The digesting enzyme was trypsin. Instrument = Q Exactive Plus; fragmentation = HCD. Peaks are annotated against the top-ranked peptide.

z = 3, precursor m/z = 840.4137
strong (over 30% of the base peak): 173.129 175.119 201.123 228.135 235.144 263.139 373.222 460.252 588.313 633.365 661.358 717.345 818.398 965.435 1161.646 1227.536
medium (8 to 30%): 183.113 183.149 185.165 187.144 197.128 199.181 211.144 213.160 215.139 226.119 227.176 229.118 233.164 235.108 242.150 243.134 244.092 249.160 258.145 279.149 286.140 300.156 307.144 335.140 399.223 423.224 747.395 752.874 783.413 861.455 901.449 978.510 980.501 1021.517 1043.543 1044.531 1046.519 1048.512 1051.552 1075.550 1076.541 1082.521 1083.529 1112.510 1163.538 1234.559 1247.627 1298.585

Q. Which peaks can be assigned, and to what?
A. y1 +R (175.119); y3 +PT (373.222); y4 +S (460.252); y5 +Q (588.313); y6 +E (717.345); y7 +T (818.398); y8 +M[Oxidation] (965.435); y9 +F (1112.510); y10 +D (1227.536); y11 +A (1298.585); b2 +YV (263.139); b6 (661.358); y9-CH4SO (1048.512); y10-CH4SO (1163.538); a2 (235.144); a6 (633.365); int(VGE) (286.140); int(GEL) (300.156); int(VGEL) (399.223)

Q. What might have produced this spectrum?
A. YVVGELIWNFADFM[Oxidation]TEQSPTR
Confidence in the match: 0.90

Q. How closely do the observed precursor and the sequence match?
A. Theory gives m/z 840.4019; the error is then +14.0 ppm.

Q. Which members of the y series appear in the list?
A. y1, y3, y4, y5, y6, y7, y8, y9, y10 and y11.

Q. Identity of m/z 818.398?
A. m/z 818.398 = y7; the last 7 residues (TEQSPTR), charge 1+.